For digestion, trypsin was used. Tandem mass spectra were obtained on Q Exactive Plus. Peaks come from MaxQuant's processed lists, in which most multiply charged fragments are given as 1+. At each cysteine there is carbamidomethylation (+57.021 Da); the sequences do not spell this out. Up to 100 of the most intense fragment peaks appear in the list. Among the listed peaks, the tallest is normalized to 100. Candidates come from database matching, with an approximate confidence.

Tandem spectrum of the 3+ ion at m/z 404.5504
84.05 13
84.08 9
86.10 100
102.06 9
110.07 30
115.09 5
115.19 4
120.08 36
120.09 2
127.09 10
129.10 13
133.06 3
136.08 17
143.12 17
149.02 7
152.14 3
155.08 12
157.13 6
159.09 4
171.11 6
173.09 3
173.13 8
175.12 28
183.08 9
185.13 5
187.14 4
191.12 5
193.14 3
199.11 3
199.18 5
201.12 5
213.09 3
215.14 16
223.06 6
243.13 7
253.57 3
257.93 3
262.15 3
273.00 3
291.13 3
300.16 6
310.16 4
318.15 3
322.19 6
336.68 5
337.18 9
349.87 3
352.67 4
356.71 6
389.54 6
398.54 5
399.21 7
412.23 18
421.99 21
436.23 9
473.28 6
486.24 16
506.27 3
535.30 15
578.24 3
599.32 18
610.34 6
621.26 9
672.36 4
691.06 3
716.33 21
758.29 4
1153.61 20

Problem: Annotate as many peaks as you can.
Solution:
175.12	y1 +R
262.15	y2 +S
399.21	y3 +H
486.24	y4 +S
599.32	y5 +L
300.16	y5++
356.71	y6++ +I
412.23	y7-H2O++
183.08	b2-H2O
102.06	a1
173.09	a2
84.05	immonium E-H2O
86.10	immonium L/I
110.07	immonium H

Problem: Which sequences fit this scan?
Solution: EAGLEILSHSR
Estimated probability: 99%
Close rivals: none